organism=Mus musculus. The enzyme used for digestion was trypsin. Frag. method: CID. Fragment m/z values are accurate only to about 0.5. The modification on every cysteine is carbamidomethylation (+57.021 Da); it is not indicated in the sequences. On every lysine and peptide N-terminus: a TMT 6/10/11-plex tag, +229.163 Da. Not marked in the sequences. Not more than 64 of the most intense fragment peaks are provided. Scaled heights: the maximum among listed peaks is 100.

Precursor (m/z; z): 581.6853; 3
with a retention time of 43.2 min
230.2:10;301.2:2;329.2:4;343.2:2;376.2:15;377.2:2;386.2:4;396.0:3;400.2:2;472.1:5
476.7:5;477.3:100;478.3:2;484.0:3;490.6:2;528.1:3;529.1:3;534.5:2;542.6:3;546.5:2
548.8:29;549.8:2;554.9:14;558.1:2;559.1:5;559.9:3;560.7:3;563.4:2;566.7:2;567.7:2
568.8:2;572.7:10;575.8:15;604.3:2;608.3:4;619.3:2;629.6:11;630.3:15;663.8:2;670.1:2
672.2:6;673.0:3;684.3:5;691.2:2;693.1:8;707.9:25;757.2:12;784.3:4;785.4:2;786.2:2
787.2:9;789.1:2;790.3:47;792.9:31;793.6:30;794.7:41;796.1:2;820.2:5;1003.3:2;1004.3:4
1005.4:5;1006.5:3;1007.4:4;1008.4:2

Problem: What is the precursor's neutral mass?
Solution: Taking the proton mass 1.00728 off the m/z and then multiplying by 3 gives 1742.034 Da.

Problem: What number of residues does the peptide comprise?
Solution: 9 residues long.

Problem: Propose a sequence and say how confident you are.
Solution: VAQFDYGKK (secure)

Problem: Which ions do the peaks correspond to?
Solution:
329.2 b1
376.2 y1
377.2 y1 13C
400.2 b2
477.3 y4++ or b6++
528.1 b3
575.8 parent-H2O+++
608.3 y6++
684.3 b8++
707.9 y8++
790.3 b5 or y3

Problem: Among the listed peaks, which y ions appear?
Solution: y1, y6 and y8.

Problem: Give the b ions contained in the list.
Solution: b1, b2, b3 and b8.